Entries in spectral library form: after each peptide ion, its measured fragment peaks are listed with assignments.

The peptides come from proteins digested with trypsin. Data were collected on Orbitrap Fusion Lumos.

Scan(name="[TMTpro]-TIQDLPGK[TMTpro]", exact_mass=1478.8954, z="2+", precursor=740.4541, mz=[226.822, 230.170, 233.597, 243.395, 286.151, 301.185, 303.177, 305.214, 357.179, 362.237, 376.229, 378.268, 388.252, 388.287, 406.262, 406.293, 431.938, 448.268, 450.276, 451.320, 491.354, 501.336, 508.340, 519.346, 604.393, 605.393, 619.415, 647.405, 664.433, 690.455, 700.470, 718.478, 731.453, 731.935, 745.418, 762.431, 819.490, 833.506, 847.520, 875.514, 932.577, 943.557, 944.539, 961.563, 972.571, 1029.583, 1047.599, 1074.653, 1075.551, 1155.924, 1171.664, 1175.698, 1178.641, 1250.735, 1304.766, 1305.752, 1318.782, 1319.690, 1320.773, 1322.778, 1324.792, 1325.754, 1326.684, 1437.319], i=[15, 17, 1, 2, 2, 2, 16, 10, 2, 4, 2, 4, 2, 2, 27, 2, 1, 4, 3, 11, 4, 4, 6, 13, 3, 100, 2, 12, 2, 2, 2, 35, 5, 4, 2, 80, 3, 11, 8, 47, 2, 2, 4, 9, 2, 3, 2, 5, 2, 2, 1, 4, 4, 7, 3, 4, 10, 3, 4, 35, 30, 18, 9, 1], ion=["", "", "", "", "", "", "", "tag ion", "internal-IQD", "", "", "a1", "", "", "b1", "", "", "", "", "y1", "a2", "b2-H2O", "y2", "b2", "", "y3", "a3", "b3", "", "", "y4-H2O", "y4", "parent-H2O++", "parent-NH3++", "", "b4", "", "y5", "a5", "b5", "", "y6-H2O", "y6-NH3", "y6", "b6", "b7", "", "y7", "", "", "", "", "", "", "", "", "", "", "", "", "", "", "", ""])
Posterior probability: 99%

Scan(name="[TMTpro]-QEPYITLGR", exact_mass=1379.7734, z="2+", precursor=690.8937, mz=[175.119, 226.825, 230.170, 232.139, 261.123, 261.351, 270.835, 305.213, 328.197, 345.222, 388.289, 390.235, 393.176, 404.284, 405.278, 429.244, 433.272, 446.271, 457.240, 509.781, 518.782, 548.372, 552.328, 559.355, 562.314, 571.572, 647.599, 663.380, 681.889, 682.381, 745.438, 789.342, 794.432, 802.441, 819.471, 822.431, 935.515, 948.510, 957.510, 996.548, 1018.542, 1036.557, 1076.577, 1151.611, 1179.637, 1181.636, 1188.649, 1206.637, 1207.635, 1219.643, 1221.640, 1223.652, 1225.659], i=[10, 39, 8, 3, 3, 2, 2, 4, 3, 5, 2, 2, 3, 3, 5, 3, 12, 5, 6, 5, 6, 4, 3, 3, 25, 3, 2, 2, 5, 6, 3, 2, 5, 3, 51, 18, 8, 9, 3, 2, 5, 3, 3, 12, 3, 3, 3, 10, 13, 30, 11, 76, 100], ion=["y1", "", "", "y2", "", "", "", "tag ion", "y3-NH3", "y3", "", "", "", "", "a1", "y4-NH3", "b1", "y4", "", "", "", "", "", "y5", "b2", "", "", "", "parent-H2O++", "parent-NH3++", "", "", "a4", "y7-NH3", "y7", "b4", "b5", "y8", "", "", "b6-H2O", "b6", "", "", "", "", "b8-H2O", "", "", "", "", "", ""])
Posterior probability: 99%

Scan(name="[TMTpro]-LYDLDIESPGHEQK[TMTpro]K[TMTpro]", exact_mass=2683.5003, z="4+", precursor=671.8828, mz=[110.071, 201.123, 226.822, 229.118, 230.170, 279.097, 292.139, 305.214, 344.144, 348.697, 388.288, 390.303, 405.237, 418.298, 426.599, 442.314, 445.607, 451.319, 477.956, 506.347, 506.966, 570.324, 570.827, 570.867, 581.362, 636.352, 639.392, 667.904, 696.388, 715.928, 716.431, 759.945, 773.397, 794.103, 809.470, 815.467, 815.966, 824.470, 838.127, 843.465, 923.496, 924.498, 938.519, 983.596, 984.603, 985.602, 986.602, 1037.582, 1134.615, 1166.622, 1179.650, 1181.609, 1185.619, 1186.620, 1202.684, 1235.642, 1253.660, 1274.731, 1275.740, 1276.734, 1363.769, 1364.768, 1475.802, 1492.810], i=[9, 6, 35, 8, 12, 3, 3, 9, 5, 3, 6, 2, 4, 24, 17, 9, 6, 20, 35, 16, 22, 7, 16, 16, 14, 35, 18, 19, 53, 5, 56, 27, 2, 2, 10, 6, 7, 12, 8, 16, 4, 100, 4, 2, 2, 4, 4, 9, 4, 15, 6, 4, 7, 8, 2, 3, 7, 5, 6, 10, 4, 4, 2, 2], ion=["imm. H", "internal-DL-CO", "", "internal-DL", "", "internal-YD", "internal-PGH", "tag ion", "internal-DLD", "", "", "a1", "", "b1", "y5+++", "y2++", "y6+++", "y1", "y7+++", "y3++", "y8+++", "", "", "y4++", "b2", "", "y5++", "y6++", "b3", "", "y7++", "y8++", "", "", "b4", "y9-H2O++", "y9-H2O++ isotope", "y9++", "", "", "", "b5", "y11++", "", "", "", "", "b6", "", "b7", "", "", "", "", "", "b8-H2O", "b8", "", "", "", "", "", "", ""])
Posterior probability: 99%

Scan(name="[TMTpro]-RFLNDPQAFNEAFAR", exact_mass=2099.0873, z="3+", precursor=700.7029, mz=[120.081, 175.119, 226.118, 226.827, 229.129, 231.161, 244.092, 246.156, 297.155, 376.198, 393.223, 418.259, 426.771, 439.278, 439.780, 444.288, 464.261, 467.259, 475.271, 475.772, 524.297, 532.811, 558.266, 567.269, 574.330, 575.784, 588.327, 591.357, 593.302, 609.848, 623.846, 687.308, 690.319, 694.700, 695.027, 697.379, 707.345, 754.402, 789.401, 793.411, 795.417, 804.924, 818.500, 818.922, 821.406, 823.412, 853.518, 854.418, 925.451, 933.510, 950.537, 963.979, 969.982, 971.987, 972.990, 1036.483, 1053.510, 1115.525, 1132.553, 1133.536, 1150.562, 1265.591, 1379.623, 1639.787], i=[4, 6, 3, 2, 1, 1, 1, 1, 2, 2, 2, 3, 2, 2, 17, 2, 9, 2, 12, 100, 2, 1, 1, 1, 3, 2, 8, 7, 3, 2, 8, 1, 2, 1, 4, 4, 7, 5, 4, 11, 15, 2, 1, 7, 2, 3, 1, 12, 13, 5, 8, 3, 5, 14, 18, 3, 4, 2, 2, 5, 97, 2, 1, 2], ion=["imm. F", "y1", "internal-PQ", "", "y2-NH3", "b1++", "internal-NE", "y2", "y5++", "y3-NH3", "y3", "b4++", "", "", "", "", "y4", "b5-NH3++", "", "b5++", "b6++", "", "internal-PQAFN", "y10-NH3++", "", "y10++", "b7++", "b2-NH3", "y5", "", "b8++", "internal-PQAFNE", "y12++", "parent-H2O+++", "parent-NH3+++", "b9++", "y6", "b10++", "", "", "", "", "", "b11++", "", "", "", "y7", "y8", "b5-NH3", "b5", "", "", "", "", "y9-NH3", "y9", "", "y10-H2O", "y10-NH3", "y10", "y11", "y12", "y14"])
Posterior probability: 99%

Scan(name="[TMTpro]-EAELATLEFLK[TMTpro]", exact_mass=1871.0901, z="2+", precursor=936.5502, mz=[144.624, 145.179, 226.816, 226.833, 248.218, 274.227, 434.258, 451.320, 456.673, 477.000, 485.381, 564.406, 589.599, 634.338, 711.470, 745.301, 747.421, 818.460, 840.516, 901.496, 919.504, 953.605, 1032.592, 1125.701, 1156.000, 1161.630, 1290.527, 1308.698, 1582.642, 1710.965, 1714.966, 1716.976], i=[7, 7, 100, 37, 9, 8, 14, 33, 8, 9, 8, 12, 9, 13, 31, 12, 24, 14, 16, 8, 14, 10, 12, 9, 10, 20, 8, 9, 8, 11, 29, 14], ion=["", "", "", "", "", "", "b1", "y1", "", "", "", "y2", "", "b3", "y3", "", "b4", "b5", "y4", "b6-H2O", "b6", "y5", "b7", "y7", "", "b8", "", "b9", "", "", "", ""])
Posterior probability: 99%